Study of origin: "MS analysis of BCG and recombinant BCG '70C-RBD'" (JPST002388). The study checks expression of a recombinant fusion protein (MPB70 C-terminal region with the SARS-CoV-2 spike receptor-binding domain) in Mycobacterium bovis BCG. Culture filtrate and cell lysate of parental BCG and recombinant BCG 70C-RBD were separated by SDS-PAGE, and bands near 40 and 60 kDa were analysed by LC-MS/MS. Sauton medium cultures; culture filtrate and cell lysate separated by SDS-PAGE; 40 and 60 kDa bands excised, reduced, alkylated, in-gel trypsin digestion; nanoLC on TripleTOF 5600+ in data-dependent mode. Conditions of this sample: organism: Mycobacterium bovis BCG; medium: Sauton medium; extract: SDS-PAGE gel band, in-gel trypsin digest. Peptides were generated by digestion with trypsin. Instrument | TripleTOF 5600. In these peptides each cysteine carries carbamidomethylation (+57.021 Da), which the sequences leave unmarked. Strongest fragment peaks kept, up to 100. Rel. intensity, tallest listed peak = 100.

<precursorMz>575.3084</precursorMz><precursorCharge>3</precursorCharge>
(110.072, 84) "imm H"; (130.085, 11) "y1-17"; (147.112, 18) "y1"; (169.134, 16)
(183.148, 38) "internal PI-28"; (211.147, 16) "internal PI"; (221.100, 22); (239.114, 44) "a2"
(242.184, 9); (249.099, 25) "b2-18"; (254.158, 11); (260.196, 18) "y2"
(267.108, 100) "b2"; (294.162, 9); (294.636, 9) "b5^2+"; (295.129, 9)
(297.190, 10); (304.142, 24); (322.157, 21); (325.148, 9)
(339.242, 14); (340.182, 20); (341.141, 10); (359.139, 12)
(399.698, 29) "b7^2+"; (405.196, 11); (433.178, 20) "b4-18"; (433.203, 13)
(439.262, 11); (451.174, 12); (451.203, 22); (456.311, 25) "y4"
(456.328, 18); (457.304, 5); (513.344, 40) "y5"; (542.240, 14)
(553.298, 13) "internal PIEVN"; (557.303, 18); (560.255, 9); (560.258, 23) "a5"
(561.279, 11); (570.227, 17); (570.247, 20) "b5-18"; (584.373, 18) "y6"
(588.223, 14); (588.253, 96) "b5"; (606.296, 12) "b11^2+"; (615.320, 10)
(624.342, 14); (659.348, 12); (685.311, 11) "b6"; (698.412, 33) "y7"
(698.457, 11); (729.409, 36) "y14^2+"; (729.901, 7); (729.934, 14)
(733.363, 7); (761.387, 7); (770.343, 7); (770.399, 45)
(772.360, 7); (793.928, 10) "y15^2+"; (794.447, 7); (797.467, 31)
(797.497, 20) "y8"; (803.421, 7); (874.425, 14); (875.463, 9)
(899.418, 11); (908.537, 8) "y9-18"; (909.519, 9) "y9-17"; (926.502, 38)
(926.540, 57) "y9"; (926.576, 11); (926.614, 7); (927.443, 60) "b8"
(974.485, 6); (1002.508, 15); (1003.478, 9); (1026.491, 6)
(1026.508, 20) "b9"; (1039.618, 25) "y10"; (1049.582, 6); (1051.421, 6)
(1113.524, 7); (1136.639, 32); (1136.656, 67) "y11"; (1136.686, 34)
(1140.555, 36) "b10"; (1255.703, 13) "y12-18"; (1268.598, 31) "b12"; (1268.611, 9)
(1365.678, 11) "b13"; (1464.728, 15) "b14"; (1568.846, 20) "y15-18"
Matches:
- HEPSHPIEVNAGPVLK	99%
Explained intensity: 59%; Backbone bonds with an ion: 13 of 15; Order taken from the database: P3-H5